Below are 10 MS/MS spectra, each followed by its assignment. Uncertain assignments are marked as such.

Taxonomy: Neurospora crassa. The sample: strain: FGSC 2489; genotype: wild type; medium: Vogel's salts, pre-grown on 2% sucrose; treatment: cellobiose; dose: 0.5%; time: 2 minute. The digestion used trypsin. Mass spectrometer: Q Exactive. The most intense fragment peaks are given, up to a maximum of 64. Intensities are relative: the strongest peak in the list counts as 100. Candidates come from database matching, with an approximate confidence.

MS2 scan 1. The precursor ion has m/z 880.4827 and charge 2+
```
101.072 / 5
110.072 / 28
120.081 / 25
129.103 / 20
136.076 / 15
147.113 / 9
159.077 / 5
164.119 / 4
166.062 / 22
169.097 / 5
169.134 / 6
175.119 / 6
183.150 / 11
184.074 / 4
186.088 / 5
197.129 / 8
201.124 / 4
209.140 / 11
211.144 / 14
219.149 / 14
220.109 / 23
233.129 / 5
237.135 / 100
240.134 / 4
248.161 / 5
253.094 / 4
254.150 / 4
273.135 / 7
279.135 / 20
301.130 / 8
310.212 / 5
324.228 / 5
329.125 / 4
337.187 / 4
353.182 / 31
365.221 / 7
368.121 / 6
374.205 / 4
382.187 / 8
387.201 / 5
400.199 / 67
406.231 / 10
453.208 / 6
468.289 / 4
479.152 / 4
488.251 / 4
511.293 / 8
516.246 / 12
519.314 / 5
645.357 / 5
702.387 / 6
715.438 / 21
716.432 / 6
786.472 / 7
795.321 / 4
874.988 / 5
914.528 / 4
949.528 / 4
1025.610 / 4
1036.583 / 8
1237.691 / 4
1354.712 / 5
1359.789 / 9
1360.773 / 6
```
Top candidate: KEFPDLDVIGGNVVTR selected as M+1
Chance of being right: 0.70
Lower-ranked matches: another sequence or form (0.30)
Peak assignments: 120.081 immonium F | 702.387 y7 | 175.119 y1 | 1354.712 y13 | 645.357 y6 | 387.201 b3-18 | 914.528 y9 | 240.134 b2-18

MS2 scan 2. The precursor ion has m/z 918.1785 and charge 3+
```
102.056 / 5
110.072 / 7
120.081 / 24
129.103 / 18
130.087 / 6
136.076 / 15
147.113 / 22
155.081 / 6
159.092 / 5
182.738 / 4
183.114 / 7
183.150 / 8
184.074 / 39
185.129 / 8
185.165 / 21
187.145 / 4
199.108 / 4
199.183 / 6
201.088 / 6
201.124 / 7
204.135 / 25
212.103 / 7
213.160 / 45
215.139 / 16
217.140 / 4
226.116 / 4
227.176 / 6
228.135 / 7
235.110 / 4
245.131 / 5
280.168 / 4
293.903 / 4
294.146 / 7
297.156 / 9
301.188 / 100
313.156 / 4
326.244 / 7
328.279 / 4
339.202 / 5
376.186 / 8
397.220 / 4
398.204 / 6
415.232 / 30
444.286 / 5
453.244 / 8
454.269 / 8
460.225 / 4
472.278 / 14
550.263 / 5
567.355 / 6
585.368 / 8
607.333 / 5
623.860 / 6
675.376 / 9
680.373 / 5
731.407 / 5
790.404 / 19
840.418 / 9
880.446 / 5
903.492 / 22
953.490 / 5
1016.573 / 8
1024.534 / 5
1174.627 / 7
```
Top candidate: VLITGTPIQNNLAELSALLDFLNPGK selected as M+1
Chance of being right: 0.35
Lower-ranked matches: VLITGTPIQNN[Deamidated]LAELSALLDFLNPGK (0.25); VLITGTPIQN[Deamidated]NLAELSALLDFLNPGK (0.25); VLITGTPIQ[Deamidated]NNLAELSALLDFLNPGK (0.05)
From protein: Chromodomain helicase (crf6-1, V5IRK0); Organism: Neurospora crassa
Peak assignments (first sequence): 301.188 y3 | 213.160 b2 | 415.232 y4 | 204.135 y2 | 120.081 immonium F | 147.113 y1 | 903.492 y8 | 185.165 a2 | 790.404 y7 | 129.103 y1-18 | 215.139 internal-IT | 675.376 y6 | 1016.573 y9 | 185.129 internal-LA | 376.186 internal-LDF | 585.368 b6 | 453.244 internal-PIQN | 228.135 internal-NL | 183.114 internal-LS-18 | 201.124 internal-LS | 1174.627 y11 | 326.244 b3 | 212.103 internal-NP | 398.204 y4-17 | 130.087 y1-17 | 201.088 internal-AE | 155.081 internal-PG | 567.355 b6-18 | 227.176 internal-LI | 680.373 internal-PIQNNL | 339.202 internal-PIQ | 102.056 immonium E | 187.145 internal-IT-28 | 397.220 y4-18 | 199.108 internal-TP

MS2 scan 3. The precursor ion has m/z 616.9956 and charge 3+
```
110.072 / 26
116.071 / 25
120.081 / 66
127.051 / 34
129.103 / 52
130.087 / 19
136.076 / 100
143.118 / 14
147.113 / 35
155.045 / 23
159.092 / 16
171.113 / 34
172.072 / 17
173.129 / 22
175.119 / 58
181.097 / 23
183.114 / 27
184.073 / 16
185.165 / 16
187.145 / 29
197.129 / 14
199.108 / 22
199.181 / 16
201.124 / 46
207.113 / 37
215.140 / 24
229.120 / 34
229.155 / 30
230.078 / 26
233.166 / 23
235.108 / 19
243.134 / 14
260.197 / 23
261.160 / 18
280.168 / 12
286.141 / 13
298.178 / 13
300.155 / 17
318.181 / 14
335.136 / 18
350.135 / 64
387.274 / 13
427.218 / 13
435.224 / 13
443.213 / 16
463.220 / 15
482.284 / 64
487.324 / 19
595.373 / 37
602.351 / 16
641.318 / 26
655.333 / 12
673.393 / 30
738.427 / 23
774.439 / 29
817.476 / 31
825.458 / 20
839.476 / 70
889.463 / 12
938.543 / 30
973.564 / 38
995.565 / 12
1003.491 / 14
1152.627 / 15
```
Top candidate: GNPTVEVDVVTE[Methyl]LGLHR
Chance of being right: 0.90
Modifications: methylation on E12; Calculated monoisotopic mass: 1847.9741 Da; From protein: Enolase (emp-7, Q7RV85); Organism: Neurospora crassa
Peak assignments: 839.476 y7 | 482.284 y4 | 175.119 y1 | 595.373 y5 | 938.543 y8 | 641.318 internal-PTVEVD | 110.072 immonium H | 738.427 y6 | 155.045 b2-17 | 172.072 b2 | 443.213 internal-VEVD | 298.178 internal-PTV | 427.218 internal-PTVE | 280.168 internal-PTV-18

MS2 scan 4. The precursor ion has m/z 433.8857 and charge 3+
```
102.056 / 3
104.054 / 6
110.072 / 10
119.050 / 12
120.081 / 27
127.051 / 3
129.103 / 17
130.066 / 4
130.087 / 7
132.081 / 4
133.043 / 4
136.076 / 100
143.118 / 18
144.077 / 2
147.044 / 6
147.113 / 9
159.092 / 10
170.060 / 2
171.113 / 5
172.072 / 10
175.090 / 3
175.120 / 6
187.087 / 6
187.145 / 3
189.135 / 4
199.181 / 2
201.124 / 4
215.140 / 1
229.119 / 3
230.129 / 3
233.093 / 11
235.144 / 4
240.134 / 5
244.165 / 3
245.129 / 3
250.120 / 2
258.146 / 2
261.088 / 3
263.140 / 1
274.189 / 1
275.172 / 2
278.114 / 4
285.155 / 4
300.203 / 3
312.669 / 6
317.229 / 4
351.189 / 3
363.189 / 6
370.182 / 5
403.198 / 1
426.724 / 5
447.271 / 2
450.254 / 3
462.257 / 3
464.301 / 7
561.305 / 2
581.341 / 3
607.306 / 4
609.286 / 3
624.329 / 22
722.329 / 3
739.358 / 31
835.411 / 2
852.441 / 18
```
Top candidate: YNGIIDC[Carbamidomethyl]FK[Methyl]R
Chance of being right: 0.50
Lower-ranked matches: YNGIIDC[Carbamidomethyl]FKR[Methyl] (0.40)
From protein: ADP,ATP carrier protein (aac, P02723); Organism: Neurospora crassa
Peak assignments (first sequence): 136.076 immonium Y | 739.358 y5 | 120.081 immonium F | 624.329 y4 | 143.118 internal-GI-28 | 852.441 y6 | 172.072 internal-NG | 464.301 y3 | 175.120 y1 | 312.669 y4(2+) | 370.182 y5(2+) | 426.724 y6(2+) | 171.113 internal-GI | 317.229 y2 | 285.155 internal-NGI | 607.306 y4-17 | 201.124 internal-ID-28 | 133.043 immonium C(cam) | 278.114 b2 | 722.329 y5-17 | 261.088 b2-17 | 229.119 internal-ID | 300.203 y2-17 | 144.077 internal-NG-28 | 447.271 y3-17 | 250.120 a2 | 561.305 b5 | 835.411 y6-17

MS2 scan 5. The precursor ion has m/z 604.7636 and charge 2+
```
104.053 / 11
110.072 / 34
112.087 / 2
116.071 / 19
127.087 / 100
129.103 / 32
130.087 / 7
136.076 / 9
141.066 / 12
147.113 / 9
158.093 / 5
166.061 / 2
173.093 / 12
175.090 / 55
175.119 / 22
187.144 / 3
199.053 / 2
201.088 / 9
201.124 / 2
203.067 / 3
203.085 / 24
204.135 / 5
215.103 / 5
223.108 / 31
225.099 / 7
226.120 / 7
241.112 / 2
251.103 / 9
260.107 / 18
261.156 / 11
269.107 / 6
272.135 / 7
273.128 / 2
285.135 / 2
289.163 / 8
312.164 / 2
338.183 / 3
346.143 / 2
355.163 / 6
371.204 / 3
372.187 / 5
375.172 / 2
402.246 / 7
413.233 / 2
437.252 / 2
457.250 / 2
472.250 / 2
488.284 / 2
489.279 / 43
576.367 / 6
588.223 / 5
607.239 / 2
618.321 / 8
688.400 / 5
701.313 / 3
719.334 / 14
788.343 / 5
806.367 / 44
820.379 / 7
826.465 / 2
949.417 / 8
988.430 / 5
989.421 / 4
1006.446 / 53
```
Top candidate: unidentified

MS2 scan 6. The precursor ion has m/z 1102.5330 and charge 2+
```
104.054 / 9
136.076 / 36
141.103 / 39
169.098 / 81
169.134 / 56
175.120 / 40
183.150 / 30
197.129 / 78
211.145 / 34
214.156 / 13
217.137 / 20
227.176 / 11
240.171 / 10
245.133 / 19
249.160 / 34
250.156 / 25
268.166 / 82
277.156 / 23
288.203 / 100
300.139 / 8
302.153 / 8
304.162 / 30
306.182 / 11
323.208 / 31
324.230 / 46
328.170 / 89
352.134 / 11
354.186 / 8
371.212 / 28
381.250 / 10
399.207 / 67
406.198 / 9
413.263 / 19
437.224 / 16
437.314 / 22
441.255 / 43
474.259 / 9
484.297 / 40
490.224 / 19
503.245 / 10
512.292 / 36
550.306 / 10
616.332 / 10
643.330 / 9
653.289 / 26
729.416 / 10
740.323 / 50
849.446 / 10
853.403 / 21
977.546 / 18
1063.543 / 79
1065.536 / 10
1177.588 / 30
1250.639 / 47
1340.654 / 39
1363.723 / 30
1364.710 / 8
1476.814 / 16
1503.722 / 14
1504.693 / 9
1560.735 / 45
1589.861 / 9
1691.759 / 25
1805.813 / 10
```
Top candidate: APVMLMGYYNPLLSYGEER selected as M+1
Chance of being right: 0.99
Modifications: none; Calculated monoisotopic mass: 2202.0489 Da; From protein: Tryptophan synthase (trp-3, P13228); Organism: Neurospora crassa
Peak assignments: 328.170 internal-PVM | 268.166 b3 | 169.098 b2 | 1063.543 y9 | 197.129 internal-PV | 399.207 b4 | 169.134 internal-PV-28 | 740.323 y6 | 324.230 internal-PLL | 1560.735 y13 | 441.255 internal-PVML | 175.120 y1 | 484.297 a5 | 1340.654 y11 | 141.103 a2 | 512.292 b5 | 136.076 immonium Y | 211.145 internal-PL | 1177.588 y10 | 183.150 internal-PL-28 | 304.162 y2 | 371.212 a4 | 653.289 y5 | 250.156 b3-18 | 1691.759 y14 | 853.403 y7 | 217.137 internal-ML-28 | 245.133 internal-ML | 490.224 y4 | 1503.722 y12 | 227.176 internal-LL | 352.134 internal-MGY | 240.171 a3 | 104.054 immonium M | 643.330 b6 | 302.153 internal-LMG

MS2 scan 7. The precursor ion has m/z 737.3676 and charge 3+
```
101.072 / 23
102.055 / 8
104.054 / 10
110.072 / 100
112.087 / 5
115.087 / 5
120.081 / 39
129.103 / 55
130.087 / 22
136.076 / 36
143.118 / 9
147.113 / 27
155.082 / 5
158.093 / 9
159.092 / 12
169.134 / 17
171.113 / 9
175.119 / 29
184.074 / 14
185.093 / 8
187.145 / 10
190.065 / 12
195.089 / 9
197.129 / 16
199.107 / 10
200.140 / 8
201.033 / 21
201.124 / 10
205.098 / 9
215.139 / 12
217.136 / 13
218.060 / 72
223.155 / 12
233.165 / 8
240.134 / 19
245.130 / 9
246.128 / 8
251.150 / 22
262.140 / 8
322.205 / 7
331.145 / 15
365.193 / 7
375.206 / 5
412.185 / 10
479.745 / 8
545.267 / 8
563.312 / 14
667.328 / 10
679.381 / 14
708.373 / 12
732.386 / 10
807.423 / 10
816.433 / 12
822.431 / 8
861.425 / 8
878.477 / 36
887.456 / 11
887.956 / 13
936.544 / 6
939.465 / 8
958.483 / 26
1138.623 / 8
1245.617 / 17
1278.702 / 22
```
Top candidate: FGATDFVNPSTLPEGQSVVDK selected as M+2
Chance of being right: 0.85
Lower-ranked matches: another sequence or form (0.15)
Modifications: none; Calculated monoisotopic mass: 2207.0746 Da; From protein: S-(hydroxymethyl)glutathione dehydrogenase (NCU06652, Q1K6M8); Organism: Neurospora crassa
Peak assignments: 129.103 y1-18 | 120.081 immonium F | 147.113 y1 | 958.483 y9 | 101.072 immonium Q | 130.087 y1-17 | 732.386 y7 | 205.098 b2 | 102.055 immonium E | 262.140 y2 | 861.425 y8 | 479.745 y9(2+)

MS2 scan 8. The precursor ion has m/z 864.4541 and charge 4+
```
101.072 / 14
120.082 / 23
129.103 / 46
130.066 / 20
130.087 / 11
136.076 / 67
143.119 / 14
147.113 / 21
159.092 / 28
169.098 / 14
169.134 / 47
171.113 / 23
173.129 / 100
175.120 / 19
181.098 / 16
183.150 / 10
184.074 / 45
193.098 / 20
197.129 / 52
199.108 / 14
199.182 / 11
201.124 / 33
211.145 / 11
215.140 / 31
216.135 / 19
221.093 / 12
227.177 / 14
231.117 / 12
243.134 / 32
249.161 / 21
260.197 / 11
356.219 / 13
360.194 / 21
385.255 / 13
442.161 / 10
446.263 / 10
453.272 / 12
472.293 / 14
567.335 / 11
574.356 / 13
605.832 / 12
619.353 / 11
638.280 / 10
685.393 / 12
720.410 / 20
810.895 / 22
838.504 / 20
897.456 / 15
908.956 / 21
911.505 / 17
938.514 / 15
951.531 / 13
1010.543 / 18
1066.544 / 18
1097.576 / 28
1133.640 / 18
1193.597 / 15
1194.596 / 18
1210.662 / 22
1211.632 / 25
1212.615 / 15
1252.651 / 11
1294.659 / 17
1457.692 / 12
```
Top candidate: TVTNIRPEWLLEIAPVYYDLDTFEKGEIK selected as M+2
Chance of being right: 0.99
Modifications: none; Calculated monoisotopic mass: 3451.7915 Da; From protein: RNA helicase (NCU01612, Q1K557); Organism: Neurospora crassa
Peak assignments: 173.129 a2 | 136.076 immonium Y | 129.103 y1-18 | 201.124 b2 | 159.092 immonium W | 1097.576 b9 | 120.082 immonium F | 1210.662 b10 | 810.895 y13(2+) | 360.194 internal-PVY | 908.956 y15(2+) | 147.113 y1 | 1066.544 y9 | 911.505 b8 | 1294.659 y11 | 356.219 internal-LLE | 574.356 y5 | 605.832 b10(2+) | 685.393 b6 | 130.087 y1-17 | 260.197 y2 | 446.263 y4 | 638.280 internal-PVYYD | 442.161 internal-YYD

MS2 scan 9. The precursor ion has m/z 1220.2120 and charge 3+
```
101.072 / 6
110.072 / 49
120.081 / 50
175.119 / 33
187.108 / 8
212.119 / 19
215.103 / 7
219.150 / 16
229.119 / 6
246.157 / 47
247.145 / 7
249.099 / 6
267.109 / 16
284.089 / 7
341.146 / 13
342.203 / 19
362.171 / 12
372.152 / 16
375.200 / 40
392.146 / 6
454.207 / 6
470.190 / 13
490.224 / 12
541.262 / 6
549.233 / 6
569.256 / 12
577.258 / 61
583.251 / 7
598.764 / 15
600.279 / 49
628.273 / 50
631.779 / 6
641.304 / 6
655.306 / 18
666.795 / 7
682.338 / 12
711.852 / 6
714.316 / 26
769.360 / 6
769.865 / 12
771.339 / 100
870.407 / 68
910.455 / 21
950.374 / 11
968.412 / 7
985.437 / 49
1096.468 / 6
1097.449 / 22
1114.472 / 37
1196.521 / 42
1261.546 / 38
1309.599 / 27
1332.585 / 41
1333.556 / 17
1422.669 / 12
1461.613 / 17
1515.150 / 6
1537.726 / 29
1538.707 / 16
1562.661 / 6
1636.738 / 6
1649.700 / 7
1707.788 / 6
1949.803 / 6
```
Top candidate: FVDEHPGGEEVLLDVAGQDSTEAFEDVGHSDEAR selected as M+2
Chance of being right: 0.95
Modifications: none; Calculated monoisotopic mass: 3655.6187 Da; From protein: Probable cytochrome b5 (B23L21.190, Q9P5L0); Organism: Neurospora crassa
Peak assignments: 771.339 y7 | 870.407 y8 | 577.258 y5 | 120.081 immonium F | 628.273 b5 | 110.072 immonium H | 600.279 a5 | 985.437 y9 | 246.157 y2 | 1196.521 b11 | 1332.585 y12 | 375.200 y3 | 1261.546 y11 | 1114.472 y10 | 175.119 y1 | 1537.726 b14 | 1309.599 b12 | 714.316 y6 | 1097.449 b10 | 342.203 internal-EVL | 655.306 b12(2+) | 1461.613 y13 | 219.150 a2 | 267.109 internal-EH | 372.152 internal-AGQD | 598.764 b11(2+) | 470.190 internal-PGGEE | 341.146 internal-PGGE | 362.171 b3 | 769.865 b14(2+)+i | 569.256 internal-PGGEEV | 1422.669 b13 | 490.224 y4 | 187.108 internal-VD-28 | 666.795 y12(2+) | 247.145 b2 | 215.103 internal-VD | 1649.700 y15 | 968.412 b9 | 769.360 b14(2+) | 229.119 internal-EV | 549.233 b10(2+) | 101.072 immonium Q | 249.099 internal-EH-18 | 1096.468 y10-18 | 392.146 internal-FED | 1949.803 y18 | 711.852 b13(2+) | 1562.661 y14

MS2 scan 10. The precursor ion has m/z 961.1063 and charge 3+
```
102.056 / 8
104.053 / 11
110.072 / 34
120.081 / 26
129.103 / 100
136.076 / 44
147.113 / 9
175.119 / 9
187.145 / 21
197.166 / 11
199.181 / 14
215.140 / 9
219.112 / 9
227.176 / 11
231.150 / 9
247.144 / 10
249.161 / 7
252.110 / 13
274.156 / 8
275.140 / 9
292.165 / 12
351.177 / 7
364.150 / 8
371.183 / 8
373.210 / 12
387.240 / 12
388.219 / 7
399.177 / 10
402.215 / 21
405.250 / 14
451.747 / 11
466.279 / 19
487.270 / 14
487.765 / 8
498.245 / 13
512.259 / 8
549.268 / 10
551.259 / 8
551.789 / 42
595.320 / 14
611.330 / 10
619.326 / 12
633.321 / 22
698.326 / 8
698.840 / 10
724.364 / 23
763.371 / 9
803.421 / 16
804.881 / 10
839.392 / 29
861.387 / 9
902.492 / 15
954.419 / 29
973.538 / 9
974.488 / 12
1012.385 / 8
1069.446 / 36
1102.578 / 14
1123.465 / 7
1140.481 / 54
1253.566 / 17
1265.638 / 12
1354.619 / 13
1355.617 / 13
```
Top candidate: KYIFGGHVAEYMETLADDDEERYK selected as M+2
Chance of being right: 0.99
Modifications: none; Calculated monoisotopic mass: 2878.3120 Da; From protein: Large ribosomal subunit protein uL18 (rpl-5, O59953); Organism: Neurospora crassa
Peak assignments: 129.103 y1-18 | 1140.481 y9 | 136.076 immonium Y | 551.789 b10(2+) | 1069.446 y8 | 110.072 immonium H | 839.392 y6 | 954.419 y7 | 120.081 immonium F | 724.364 y5 | 633.321 b11(2+) | 402.215 b7(2+) | 187.145 internal-TL-28 | 466.279 y3 | 1253.566 y10 | 803.421 b7 | 902.492 b8 | 595.320 y4 | 405.250 b3 | 1102.578 b10 | 487.270 b9(2+) | 252.110 internal-GGH | 1355.617 y11+i | 1354.619 y11 | 1265.638 b11 | 387.240 b3-18 | 292.165 b2 | 451.747 b8(2+) | 104.053 immonium M | 399.177 internal-FGGH | 804.881 b14-18(2+) | 698.840 b12(2+) | 763.371 b13(2+) | 973.538 b9 | 275.140 b2-17 | 147.113 y1 | 215.140 internal-TL | 102.056 immonium E | 274.156 b2-18 | 364.150 internal-AEY | 1123.465 y9-17 | 388.219 b3-17 | 351.177 internal-GGHV